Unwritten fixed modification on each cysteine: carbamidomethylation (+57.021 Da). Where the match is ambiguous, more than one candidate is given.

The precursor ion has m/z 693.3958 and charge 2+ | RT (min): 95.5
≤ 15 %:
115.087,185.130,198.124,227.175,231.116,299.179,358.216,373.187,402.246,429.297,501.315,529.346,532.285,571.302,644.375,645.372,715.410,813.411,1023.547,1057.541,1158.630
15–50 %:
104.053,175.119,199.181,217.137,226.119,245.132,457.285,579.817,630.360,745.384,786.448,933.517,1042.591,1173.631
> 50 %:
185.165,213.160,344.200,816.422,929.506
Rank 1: IVMLLADEVNIR
Est. probability: 0.99
Mods: none; Molecular formula: C61H108N16O18S; Explained intensity: 74%; Backbone bonds with an ion: 9 of 11; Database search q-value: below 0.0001; Protein: Aspartate--tRNA(Asp/Asn) ligase (aspS, A1B431); Residues whose order the peaks leave open: I1-V2, N10-I11
Marked peaks: y1 175.119 | y3 402.246 | y4 501.315 | y5 630.360 | y6 745.384 | y7 816.422 | y8 929.506 | y9 1042.591 | y10 1173.631 | b2 213.160 | b3 344.200 | b4 457.285 | a2 185.165 | internal LA 185.130 | internal LL-CO 199.181 | internal ML-CO 217.137 | internal LL 227.175 | internal VM 231.116 | internal ML 245.132 | internal MLL 358.216 | Imm-M 104.053

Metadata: The sample under study is from Paracoccus denitrificans PD1222. Sample conditions: strain: PD1222; material: cells; time: mid-exponential phase; extract: SDS lysate, tryptic peptides (SP3). Cleaved with trypsin. Acquisition was done on Q Exactive.